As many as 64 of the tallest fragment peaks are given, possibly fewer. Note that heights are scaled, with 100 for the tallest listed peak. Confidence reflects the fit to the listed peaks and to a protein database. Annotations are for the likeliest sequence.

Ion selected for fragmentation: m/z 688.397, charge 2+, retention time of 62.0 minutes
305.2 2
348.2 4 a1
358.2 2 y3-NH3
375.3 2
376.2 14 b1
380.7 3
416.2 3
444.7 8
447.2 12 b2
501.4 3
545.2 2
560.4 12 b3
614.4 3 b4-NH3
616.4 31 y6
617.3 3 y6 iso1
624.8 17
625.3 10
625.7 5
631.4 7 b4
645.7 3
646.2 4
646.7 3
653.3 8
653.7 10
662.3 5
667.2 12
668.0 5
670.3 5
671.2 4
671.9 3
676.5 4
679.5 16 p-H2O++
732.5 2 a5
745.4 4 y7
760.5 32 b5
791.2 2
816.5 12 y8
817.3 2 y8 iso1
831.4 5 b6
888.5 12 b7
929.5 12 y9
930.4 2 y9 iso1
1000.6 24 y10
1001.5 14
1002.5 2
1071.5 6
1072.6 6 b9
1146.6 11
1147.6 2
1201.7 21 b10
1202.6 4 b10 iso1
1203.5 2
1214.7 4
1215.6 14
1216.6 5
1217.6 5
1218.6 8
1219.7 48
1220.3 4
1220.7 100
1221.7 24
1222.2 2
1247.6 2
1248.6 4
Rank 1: (+304.21)-AALAEAGLAER
Estimated confidence: 0.99
Alternative assignments: n/a
Chemical formula: C53[13C]7H103N15[15N]2O19 | Theoretical neutral mass: 1374.7792 Da | Matched intensity: 39% | Bond coverage: 9 of 10 | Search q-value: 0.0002 | Organism: Streptomyces formicae | Observed mass: 1374.779 Da

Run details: Organism(s): Streptomyces formicae. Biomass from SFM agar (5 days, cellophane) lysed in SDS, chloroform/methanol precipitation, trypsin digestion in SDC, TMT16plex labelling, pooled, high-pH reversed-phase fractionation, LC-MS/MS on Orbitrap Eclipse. The digesting enzyme was trypsin. These are CID spectra acquired on Orbitrap Eclipse. Fragment m/z values are accurate only to about 0.5.